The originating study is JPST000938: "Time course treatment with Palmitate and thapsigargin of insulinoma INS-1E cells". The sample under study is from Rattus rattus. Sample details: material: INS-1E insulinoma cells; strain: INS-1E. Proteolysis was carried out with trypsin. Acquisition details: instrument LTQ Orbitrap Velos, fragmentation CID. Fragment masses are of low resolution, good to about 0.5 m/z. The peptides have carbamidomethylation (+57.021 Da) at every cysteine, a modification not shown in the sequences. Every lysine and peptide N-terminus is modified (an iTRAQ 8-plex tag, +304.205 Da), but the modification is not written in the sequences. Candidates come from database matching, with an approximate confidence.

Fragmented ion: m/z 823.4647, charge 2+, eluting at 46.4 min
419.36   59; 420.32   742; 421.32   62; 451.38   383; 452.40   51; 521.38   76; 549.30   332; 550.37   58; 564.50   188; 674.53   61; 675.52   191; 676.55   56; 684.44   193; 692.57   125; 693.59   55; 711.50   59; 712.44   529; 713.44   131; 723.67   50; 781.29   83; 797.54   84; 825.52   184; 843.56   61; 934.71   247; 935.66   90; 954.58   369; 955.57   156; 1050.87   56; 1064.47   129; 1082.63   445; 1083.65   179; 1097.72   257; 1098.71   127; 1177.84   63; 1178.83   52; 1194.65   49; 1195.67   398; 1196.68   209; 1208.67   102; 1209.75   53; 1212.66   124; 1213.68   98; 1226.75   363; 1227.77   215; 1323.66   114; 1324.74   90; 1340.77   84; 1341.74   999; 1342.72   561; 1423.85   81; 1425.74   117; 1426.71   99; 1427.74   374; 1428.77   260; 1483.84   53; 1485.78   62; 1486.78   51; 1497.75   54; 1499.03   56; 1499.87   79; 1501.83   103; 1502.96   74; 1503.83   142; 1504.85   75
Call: DEYIEQLK (secure, 99%)
PTMs: only the fixed ones | Elemental formula: C60[13C]14H120N16[15N]2O23 | Error: -2.2 ppm | Bond coverage: 7 of 7 | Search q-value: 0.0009 | Protein match: Cytoskeleton-associated protein 5 (Ckap5, A0A8I6ALB1) | Location: 1190-1197 | Neutral mass: 1644.915 Da | Order not shown by the fragments: none
Identified fragments: 420.32 is b1; 421.32 is b1 iso1; 451.38 is y1; 452.40 is y1 iso1; 521.38 is a2; 549.30 is b2; 550.37 is b2 iso1; 564.50 is y2; 674.53 is y3-H2O; 675.52 is y3-NH3; 676.55 is y3-NH3 iso1; 684.44 is a3; 692.57 is y3; 693.59 is y3 iso1; 712.44 is b3; 713.44 is b3 iso1; 797.54 is a4; 825.52 is b4; 934.71 is y5; 935.66 is y5 iso1; 954.58 is b5; 955.57 is b5 iso1; 1082.63 is b6; 1083.65 is b6 iso1; 1097.72 is y6; 1098.71 is y6 iso1; 1195.67 is b7; 1196.68 is b7 iso1; 1208.67 is y7-H2O; 1226.75 is y7; 1227.77 is y7 iso1